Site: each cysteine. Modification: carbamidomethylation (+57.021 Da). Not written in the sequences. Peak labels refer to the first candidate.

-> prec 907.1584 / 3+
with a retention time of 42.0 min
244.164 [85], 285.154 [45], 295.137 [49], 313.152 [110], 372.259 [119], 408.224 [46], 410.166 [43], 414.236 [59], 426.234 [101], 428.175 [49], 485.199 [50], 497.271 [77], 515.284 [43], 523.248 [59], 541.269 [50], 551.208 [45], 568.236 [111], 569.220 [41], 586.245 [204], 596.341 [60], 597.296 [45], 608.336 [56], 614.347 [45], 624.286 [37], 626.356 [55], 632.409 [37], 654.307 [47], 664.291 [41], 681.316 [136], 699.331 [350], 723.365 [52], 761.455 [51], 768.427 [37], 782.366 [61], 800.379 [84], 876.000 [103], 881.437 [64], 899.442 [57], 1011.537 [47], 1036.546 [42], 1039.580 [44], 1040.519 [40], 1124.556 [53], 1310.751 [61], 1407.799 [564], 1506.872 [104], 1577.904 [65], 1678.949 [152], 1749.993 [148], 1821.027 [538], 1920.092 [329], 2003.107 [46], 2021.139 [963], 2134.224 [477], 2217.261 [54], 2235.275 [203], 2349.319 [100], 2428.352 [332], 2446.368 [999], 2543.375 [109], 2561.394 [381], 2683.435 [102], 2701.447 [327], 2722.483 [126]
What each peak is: 244.164 [y2+] | 372.259 [y3+] | 632.409 [y5+] | 761.455 [y6+] | 1310.751 [y11+] | 1407.799 [y12+] | 1506.872 [y13+] | 1577.904 [y14+] | 1678.949 [y15+] | 1749.993 [y16+] | 1821.027 [y17+] | 1920.092 [y18+] | 2021.139 [y19+] | 2134.224 [y20+] | 2235.275 [y21+] | 2349.319 [y22+] | 2446.368 [y23+] | 2561.394 [y24+] | 485.199 [b5+] | 586.245 [b6+] | 699.331 [b7+] | 800.379 [b8+] | 899.442 [b9+] | 2217.261 [y21-H2O+] | 2428.352 [y23-H2O+] | 2543.375 [y24-H2O+] | 568.236 [b6-H2O+] | 569.220 [b6-NH3+] | 681.316 [b7-H2O+] | 782.366 [b8-H2O+] | 881.437 [b9-H2O+] | 1124.556 [b12-H2O+] | 295.137 [int(PNT-H2O)] | 313.152 [int(PNT)] | 426.234 [int(PNTL)] | 428.175 [int(DPNT)]
Putative peptide: ASDPNTLTVAATAVPHAEVLEFIKPK [firm]
Modifications: none
Molecular formula: C123H199N31O38
Theoretical neutral mass: 2718.4592 Da
Mass error: -2.2 ppm
Protein match: Lipoprotein (CCNA_02747, A0A0H3CD03)
Position in protein: 29-54
Species: Caulobacter vibrioides
Stretches of unproven order: A1-S2, H16-L20, F22-I23, P25-K26

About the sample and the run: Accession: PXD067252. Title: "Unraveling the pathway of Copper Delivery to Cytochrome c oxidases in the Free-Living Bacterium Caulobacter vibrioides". Sample species: Caulobacter vibrioides NA1000. Sample details: strain: NA1000; material: whole cells. Cleaved with trypsin. Acquisition was done on timsTOF Pro.